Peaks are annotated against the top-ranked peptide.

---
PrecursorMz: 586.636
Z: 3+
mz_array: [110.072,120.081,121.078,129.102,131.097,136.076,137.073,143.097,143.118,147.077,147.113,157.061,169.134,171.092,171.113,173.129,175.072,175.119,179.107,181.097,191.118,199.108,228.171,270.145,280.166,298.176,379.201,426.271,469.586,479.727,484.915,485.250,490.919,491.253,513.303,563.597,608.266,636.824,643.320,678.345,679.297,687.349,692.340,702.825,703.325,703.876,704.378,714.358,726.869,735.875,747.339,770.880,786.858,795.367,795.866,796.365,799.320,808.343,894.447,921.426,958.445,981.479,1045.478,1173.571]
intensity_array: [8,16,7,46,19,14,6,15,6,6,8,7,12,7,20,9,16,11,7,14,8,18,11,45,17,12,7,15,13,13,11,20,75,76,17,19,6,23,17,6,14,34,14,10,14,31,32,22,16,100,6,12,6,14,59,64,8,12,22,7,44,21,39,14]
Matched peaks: 735.88 (y13 2+); 491.25 (y13 3+ isotope); 490.92 (y13 3+); 270.15 (b3-H2O); 958.45 (y8); 1045.48 (y9); 687.35 (y12 2+); 704.38 (y13-CH4SO 2+ isotope); 703.88 (y13-CH4SO 2+); 636.82 (y11 2+); 894.45 (y8-CH4SO); 714.36 (y6); 981.48 (y9-CH4SO); 485.25 (y3); 513.30 (int. PTVKS); 643.32 (y5); 280.17 (int. SLP-H2O); 726.87 (y13-H2O 2+); 120.08 (imm. F); 175.07 (b2); 426.27 (int. PTVK); 136.08 (imm. Y); 1173.57 (y10); 479.73 (y8 2+); 298.18 (int. SLP); 175.12 (y1); 157.06 (b2-H2O); 678.35 (y12-H2O 2+); 147.08 (a2)
Putative peptide: SSLPTVKSPM[Oxidation]AGTFYR, probability 0.99
Theoretical neutral mass: 1756.8818 Da
Share of listed intensity explained: 60%
Protein match: Biotin carboxyl carrier protein of acetyl-CoA carboxylase 1, chloroplastic (BCCP1, Q42533)
Order not shown by the fragments: P9-M10, G12-T13, F14-Y15

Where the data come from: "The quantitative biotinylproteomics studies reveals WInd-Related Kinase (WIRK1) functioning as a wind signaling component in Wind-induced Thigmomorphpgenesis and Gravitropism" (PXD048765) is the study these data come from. Taxonomy: Arabidopsis thaliana. Conditions of this sample: material: aerial parts; treatment: wind 4 m/s for 5 min; genotype: MKK2-TurboID transgenic. Measurements were performed with Orbitrap Fusion Lumos as the instrument.